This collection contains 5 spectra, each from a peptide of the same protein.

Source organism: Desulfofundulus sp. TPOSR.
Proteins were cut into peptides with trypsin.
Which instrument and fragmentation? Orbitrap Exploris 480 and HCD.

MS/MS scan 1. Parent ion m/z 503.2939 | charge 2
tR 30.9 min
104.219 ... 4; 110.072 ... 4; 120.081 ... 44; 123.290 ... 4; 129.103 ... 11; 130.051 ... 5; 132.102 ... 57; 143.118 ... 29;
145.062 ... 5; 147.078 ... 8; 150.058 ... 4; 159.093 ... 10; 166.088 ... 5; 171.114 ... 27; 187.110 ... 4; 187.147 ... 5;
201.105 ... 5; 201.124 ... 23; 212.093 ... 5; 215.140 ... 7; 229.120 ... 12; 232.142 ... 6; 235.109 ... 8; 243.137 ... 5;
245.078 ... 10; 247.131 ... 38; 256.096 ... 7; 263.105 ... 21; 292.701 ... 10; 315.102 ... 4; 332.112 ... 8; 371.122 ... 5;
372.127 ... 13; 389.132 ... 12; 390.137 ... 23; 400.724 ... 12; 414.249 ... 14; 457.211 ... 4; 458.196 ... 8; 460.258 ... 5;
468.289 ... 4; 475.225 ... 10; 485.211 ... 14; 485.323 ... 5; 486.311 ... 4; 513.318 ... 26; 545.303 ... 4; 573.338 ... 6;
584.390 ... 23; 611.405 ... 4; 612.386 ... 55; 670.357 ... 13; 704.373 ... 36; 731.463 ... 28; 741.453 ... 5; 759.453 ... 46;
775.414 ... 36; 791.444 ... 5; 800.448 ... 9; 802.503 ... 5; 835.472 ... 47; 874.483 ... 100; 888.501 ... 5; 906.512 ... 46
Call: VASRVVFDL (0.99)
Ions assigned: immonium F (120.081), y1 (132.102), a2 (143.118), b2 (171.114), y2-H2O (229.120), int FD-CO (235.109), y2 (247.131), int FD (263.105), b4 (414.249), a5 (485.323), b5 (513.318), a6 (584.390), b6 (612.386), a7 (731.463), b7 (759.453), y7 (835.472), b8 (874.483), y8-H2O (888.501), y8 (906.512)

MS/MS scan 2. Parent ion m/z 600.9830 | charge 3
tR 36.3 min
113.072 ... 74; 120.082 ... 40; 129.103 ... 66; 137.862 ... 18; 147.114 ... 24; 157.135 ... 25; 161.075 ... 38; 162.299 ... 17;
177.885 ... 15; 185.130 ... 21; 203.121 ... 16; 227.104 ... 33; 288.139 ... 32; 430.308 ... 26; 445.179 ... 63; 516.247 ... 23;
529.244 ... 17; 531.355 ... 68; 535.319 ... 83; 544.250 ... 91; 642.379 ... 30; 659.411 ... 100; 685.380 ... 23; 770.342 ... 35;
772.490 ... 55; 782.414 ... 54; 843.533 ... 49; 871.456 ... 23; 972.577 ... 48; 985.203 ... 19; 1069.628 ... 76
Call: GMPMSEVPEALQTGIIK (0.99)
Ions assigned: y1-H2O (129.103), y1 (147.114), int AL-CO (157.135), a2 (161.075), int AL (185.130), int PE (227.104), y4 (430.308), int PMSE (445.179), y5 (531.355), y10++ (535.319), int PMSEV (544.250), y6-NH3 (642.379), y6 (659.411), y7 (772.490), y8 (843.533), y9 (972.577), y10 (1069.628)

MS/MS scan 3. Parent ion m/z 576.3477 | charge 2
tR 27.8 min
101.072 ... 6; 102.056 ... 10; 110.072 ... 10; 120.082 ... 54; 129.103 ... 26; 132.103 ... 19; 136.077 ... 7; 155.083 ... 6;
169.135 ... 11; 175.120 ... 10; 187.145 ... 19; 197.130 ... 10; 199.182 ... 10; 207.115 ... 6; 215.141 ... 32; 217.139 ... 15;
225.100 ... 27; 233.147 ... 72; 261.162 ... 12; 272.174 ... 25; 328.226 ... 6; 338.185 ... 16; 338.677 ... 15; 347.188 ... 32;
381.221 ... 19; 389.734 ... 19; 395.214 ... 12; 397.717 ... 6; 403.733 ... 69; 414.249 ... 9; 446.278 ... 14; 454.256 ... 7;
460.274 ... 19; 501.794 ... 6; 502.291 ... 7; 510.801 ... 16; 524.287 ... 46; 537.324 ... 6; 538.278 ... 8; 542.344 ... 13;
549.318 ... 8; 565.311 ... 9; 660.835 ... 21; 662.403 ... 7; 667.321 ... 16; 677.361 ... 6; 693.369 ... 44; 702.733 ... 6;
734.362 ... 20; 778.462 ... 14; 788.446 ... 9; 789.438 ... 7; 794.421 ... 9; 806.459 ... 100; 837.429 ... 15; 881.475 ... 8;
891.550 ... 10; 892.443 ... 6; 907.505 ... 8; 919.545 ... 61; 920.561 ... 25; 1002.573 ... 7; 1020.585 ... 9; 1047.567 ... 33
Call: KEHGLQIITL (0.99)
Ions assigned: immonium Q (101.072), immonium E (102.056), immonium H (110.072), y1 (132.103), y2-H2O (215.141), y2 (233.147), y3-H2O (328.226), b6-H2O++ (338.185), b6-NH3++ (338.677), b6++ (347.188), b7-NH3++ (395.214), b7++ (403.733), b8++ (460.274), b9-H2O++ (501.794), b9-NH3++ (502.291), b9++ (510.801), b5 (565.311), b6 (693.369), a7 (778.462), b7-H2O (788.446), b7-NH3 (789.438), b7 (806.459), a8 (891.550), b8 (919.545), b9-H2O (1002.573), b9 (1020.585)

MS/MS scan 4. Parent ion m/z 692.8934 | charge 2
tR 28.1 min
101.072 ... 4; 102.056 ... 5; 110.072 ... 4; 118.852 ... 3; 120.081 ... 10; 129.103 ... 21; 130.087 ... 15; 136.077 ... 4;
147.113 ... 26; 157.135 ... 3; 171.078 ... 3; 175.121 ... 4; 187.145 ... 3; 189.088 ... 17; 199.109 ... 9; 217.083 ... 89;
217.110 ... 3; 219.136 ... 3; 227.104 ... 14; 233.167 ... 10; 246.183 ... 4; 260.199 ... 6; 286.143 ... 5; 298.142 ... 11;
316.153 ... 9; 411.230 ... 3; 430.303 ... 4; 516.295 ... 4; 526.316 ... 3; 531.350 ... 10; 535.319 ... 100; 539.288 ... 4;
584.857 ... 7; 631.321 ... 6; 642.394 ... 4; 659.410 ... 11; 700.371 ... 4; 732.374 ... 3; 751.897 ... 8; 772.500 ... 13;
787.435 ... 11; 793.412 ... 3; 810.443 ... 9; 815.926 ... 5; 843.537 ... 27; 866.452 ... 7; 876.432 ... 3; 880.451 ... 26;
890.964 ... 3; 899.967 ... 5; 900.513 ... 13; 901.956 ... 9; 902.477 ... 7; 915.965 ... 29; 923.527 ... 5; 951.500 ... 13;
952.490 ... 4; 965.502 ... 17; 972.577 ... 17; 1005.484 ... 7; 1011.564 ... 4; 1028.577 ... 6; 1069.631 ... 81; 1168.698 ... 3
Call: SEVPEALQTGIIK (0.99)
Ions assigned: immonium Q (101.072), immonium E (102.056), y1-H2O (129.103), y1-NH3 (130.087), y1 (147.113), a2 (189.088), int PE-CO (199.109), b2 (217.083), int PE (227.104), y2 (260.199), b3-H2O (298.142), b3 (316.153), y4 (430.303), y10-H2O++ (526.316), y5 (531.350), y10++ (535.319), int PEALQ (539.288), y11++ (584.857), y6-NH3 (642.394), y6 (659.410), y7 (772.500), y8 (843.537), y9 (972.577), y10 (1069.631), y11 (1168.698)

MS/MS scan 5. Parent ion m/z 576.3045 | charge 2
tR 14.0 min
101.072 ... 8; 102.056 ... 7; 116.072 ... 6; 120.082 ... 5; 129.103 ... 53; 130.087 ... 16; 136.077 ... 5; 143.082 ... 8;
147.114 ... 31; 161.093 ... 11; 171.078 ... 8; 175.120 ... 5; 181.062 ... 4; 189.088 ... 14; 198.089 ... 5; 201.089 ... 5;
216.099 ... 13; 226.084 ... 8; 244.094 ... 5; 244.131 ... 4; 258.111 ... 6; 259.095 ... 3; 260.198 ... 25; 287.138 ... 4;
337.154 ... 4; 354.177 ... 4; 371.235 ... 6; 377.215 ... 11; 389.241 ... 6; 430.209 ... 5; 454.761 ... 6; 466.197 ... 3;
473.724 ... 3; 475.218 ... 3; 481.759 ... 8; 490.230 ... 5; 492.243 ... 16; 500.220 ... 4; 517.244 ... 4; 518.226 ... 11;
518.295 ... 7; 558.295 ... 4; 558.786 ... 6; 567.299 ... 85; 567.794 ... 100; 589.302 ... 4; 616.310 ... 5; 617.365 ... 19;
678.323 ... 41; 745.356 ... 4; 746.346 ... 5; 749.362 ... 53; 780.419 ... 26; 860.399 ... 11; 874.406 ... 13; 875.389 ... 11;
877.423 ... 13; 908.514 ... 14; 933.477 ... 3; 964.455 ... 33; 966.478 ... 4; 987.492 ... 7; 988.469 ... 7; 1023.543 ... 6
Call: QDKYVEELK (0.99)
Ions assigned: a1 (101.072), immonium E (102.056), y1-H2O (129.103), y1-NH3 (130.087), immonium Y (136.077), y1 (147.114), a2 (216.099), b2-H2O (226.084), b2 (244.094), int DK (244.131), int EE (259.095), y2 (260.198), b3-H2O (354.177), y3-H2O (371.235), y3 (389.241), y7++ (454.761), b4-H2O (517.244), b4-NH3 (518.226), precursor-H2O++ (567.299), precursor-NH3++ (567.794), b5-H2O (616.310), b6-H2O (745.356), b6-NH3 (746.346), y6 (780.419), b7-H2O (874.406), b7-NH3 (875.389), y7 (908.514), b8-H2O (987.492), b8-NH3 (988.469), y8 (1023.543)

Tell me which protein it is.
TRAP-type C4-dicarboxylate transport system, substrate-binding protein (SAMN02745219_00230, A0A1M6APT6, Desulfofundulus thermosubterraneus).

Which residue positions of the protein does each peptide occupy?
VASRVVFDL (132-140), GMPMSEVPEALQTGIIK (201-217), SEVPEALQTGIIK (205-217), KEHGLQIITL (296-305), QDKYVEELK (321-329).

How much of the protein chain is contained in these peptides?
Sequence coverage is 13% (45 of 352 residues).